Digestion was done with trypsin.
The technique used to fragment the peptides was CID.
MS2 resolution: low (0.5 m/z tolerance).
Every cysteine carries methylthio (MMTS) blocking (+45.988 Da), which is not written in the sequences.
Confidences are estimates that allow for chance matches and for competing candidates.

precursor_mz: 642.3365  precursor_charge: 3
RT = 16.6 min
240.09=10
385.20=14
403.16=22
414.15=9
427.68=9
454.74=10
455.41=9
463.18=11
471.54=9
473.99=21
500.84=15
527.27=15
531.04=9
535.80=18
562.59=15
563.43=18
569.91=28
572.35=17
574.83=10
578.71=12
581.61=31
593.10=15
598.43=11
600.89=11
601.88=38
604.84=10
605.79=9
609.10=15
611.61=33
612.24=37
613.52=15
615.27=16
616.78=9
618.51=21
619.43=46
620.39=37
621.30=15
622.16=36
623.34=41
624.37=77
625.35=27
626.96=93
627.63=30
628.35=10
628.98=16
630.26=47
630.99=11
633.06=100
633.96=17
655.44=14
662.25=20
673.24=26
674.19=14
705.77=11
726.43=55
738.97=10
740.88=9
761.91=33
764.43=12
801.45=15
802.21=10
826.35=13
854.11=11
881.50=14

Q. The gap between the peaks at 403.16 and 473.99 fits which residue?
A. The gap is 70.83, which matches alanine (A), residue mass 71.04.

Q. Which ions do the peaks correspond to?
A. y(3) +QQK = 403.16; y(4) +A = 473.99; y(6) +AQ = 673.24; y(7) +Q = 801.45; y(9)++ +QA = 500.84; b(9)++ = 463.18; b(10)++ +Q = 527.27; b(12)++ +AQ = 626.96; b(13)++ +A = 662.25; b(15)++ +QA = 761.91; b(14)++ or b(7) = 726.43; y(6) isotope = 674.19

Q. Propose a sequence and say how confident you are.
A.
  KAQAAQQQAQAQAQAQQK [99%]